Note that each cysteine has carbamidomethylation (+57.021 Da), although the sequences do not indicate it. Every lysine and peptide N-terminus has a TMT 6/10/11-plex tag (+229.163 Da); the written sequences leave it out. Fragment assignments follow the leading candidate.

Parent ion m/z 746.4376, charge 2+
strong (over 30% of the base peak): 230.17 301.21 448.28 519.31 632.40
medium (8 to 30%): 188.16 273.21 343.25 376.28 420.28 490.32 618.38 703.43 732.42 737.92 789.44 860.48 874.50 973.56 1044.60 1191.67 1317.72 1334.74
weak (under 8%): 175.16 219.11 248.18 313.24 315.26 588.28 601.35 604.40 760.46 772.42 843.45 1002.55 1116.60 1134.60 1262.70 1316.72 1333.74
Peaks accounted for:
219.11 → internal FA
230.17 → cleaved tag
273.21 → a1
301.21 → b1
376.28 → y1
420.28 → a2
448.28 → b2
490.32 → y2
519.31 → b3
601.35 → y3-NH3
604.40 → a4
618.38 → y3
632.40 → b4
703.43 → b5
732.42 → y4
737.92 → prec-NH3++
760.46 → b6
772.42 → y5-NH3
789.44 → y5
843.45 → y6-NH3
860.48 → y6
874.50 → b7
973.56 → y7
1002.55 → b8
1044.60 → y8
1116.60 → b9
1191.67 → y9
Proposed sequence: AFALAGNQNK
Posterior probability: 99%
Other candidates: none close
Formula: C61[13C]8H112N16[15N]2O18 | Mass error: -0.3 ppm | Intensity explained: 85% | Protein: Murinoglobulin-1 (Mug1, P28665) | Residues: 1155-1164 | Species: Mus musculus | Measured neutral mass: 1490.861 Da | Peptide ends: one end was not made by the enzyme

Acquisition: organism=Mus musculus. Sample details: strain: C57BL/6J; genotype: wild type. The protease here was trypsin. Instrument of acquisition: Orbitrap Fusion Lumos.